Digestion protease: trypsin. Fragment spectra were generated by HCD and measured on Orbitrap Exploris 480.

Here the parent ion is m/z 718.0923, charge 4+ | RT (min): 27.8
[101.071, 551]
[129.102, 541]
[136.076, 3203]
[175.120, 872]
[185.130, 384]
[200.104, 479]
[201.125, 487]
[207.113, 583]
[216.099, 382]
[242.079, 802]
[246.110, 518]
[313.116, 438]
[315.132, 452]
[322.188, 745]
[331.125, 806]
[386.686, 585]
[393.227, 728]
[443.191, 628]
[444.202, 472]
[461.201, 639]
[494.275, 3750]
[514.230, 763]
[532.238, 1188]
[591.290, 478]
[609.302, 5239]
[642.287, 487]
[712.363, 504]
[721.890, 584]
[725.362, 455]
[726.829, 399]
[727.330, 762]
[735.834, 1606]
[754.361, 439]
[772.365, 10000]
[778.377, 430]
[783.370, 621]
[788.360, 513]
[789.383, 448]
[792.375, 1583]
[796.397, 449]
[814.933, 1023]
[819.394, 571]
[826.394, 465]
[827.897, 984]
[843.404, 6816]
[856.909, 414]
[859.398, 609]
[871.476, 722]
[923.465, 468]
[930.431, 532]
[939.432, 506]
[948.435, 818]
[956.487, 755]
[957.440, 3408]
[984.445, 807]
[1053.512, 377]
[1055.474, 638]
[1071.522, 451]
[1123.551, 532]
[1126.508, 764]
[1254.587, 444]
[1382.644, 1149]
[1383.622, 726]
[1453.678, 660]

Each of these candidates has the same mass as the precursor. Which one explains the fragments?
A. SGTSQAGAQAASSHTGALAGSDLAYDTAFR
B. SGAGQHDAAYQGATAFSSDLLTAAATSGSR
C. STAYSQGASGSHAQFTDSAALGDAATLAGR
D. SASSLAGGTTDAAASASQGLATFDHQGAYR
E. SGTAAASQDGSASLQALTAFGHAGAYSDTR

A fits best. Tally of matched b and y ions: 20 for A, 3 for B, 1 for C, 3 for D and 2 for E.

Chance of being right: 99%
Assignments: 101.071 = immonium Q; 136.076 = immonium Y; 175.120 = y1; 185.130 = int(AL); 200.104 = int(QA); 216.099 = int(SQ); 246.110 = b3; 315.132 = b4-H2O; 322.188 = y2; 331.125 = int(AGSD); 386.686 = y6²⁺; 393.227 = y3; 443.191 = b5-H2O; 461.201 = b5; 494.275 = y4; 514.230 = b6-H2O; 532.238 = b6; 591.290 = y5-H2O; 609.302 = y5; 642.287 = b8-H2O; 726.829 = b17-H2O²⁺; 735.834 = b17²⁺; 754.361 = y6-H2O; 772.365 = y6; 783.370 = b18-H2O²⁺; 788.360 = b9; 792.375 = b18²⁺; 827.897 = b19²⁺; 843.404 = y7; 859.398 = b10; 930.431 = b11; 948.435 = b22-H2O²⁺; 956.487 = y8; 957.440 = b22²⁺; 1053.512 = y9-H2O; 1071.522 = y9